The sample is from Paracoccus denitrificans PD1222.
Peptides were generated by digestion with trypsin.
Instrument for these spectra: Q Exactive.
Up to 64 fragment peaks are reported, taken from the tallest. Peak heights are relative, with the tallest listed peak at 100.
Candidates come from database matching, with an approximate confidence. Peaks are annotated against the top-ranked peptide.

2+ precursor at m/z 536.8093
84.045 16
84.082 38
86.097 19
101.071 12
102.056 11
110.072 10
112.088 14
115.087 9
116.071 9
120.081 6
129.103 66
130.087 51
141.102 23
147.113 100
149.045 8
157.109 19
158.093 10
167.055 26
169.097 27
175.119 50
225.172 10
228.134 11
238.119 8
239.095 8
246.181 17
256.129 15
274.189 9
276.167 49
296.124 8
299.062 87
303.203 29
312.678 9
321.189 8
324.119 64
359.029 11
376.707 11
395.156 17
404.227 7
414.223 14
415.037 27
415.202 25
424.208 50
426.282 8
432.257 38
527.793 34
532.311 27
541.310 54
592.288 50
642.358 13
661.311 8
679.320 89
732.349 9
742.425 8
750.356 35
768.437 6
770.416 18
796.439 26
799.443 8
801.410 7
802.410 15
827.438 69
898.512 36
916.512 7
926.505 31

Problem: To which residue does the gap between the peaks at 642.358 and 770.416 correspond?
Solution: It works out to 128.058, which fits glutamine (Q) (residue mass 128.059).

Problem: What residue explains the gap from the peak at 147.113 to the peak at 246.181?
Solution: The difference is 99.068, which corresponds to valine (V), residue mass 99.068.

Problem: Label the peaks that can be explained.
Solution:
84.045 Imm-Q-NH3
84.082 Imm-K-NH3
101.071 a1+
129.103 y1-H2O+
130.087 y1-NH3+
147.113 y1+
246.181 y2+
303.203 y3+
312.678 b6-H2O++
376.707 b7-H2O++
414.223 b8++
642.358 b6+
742.425 a7+
770.416 b7+
799.443 a8+
827.438 b8+
898.512 a9+
926.505 b9+

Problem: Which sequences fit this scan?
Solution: QAQSVKQGVK
Conf.: 0.99

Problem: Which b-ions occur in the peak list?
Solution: b6, b7, b8 and b9.

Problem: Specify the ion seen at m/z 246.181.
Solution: The signal at m/z 246.181 is annotated y2+: the last 2 residues (VK), charge 1+.

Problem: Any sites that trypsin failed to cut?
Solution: Missed cleavages: 1; C-terminal to K6.

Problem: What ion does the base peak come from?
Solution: Identity of m/z 147.113: y1+ - the last residue (K), charge 1+.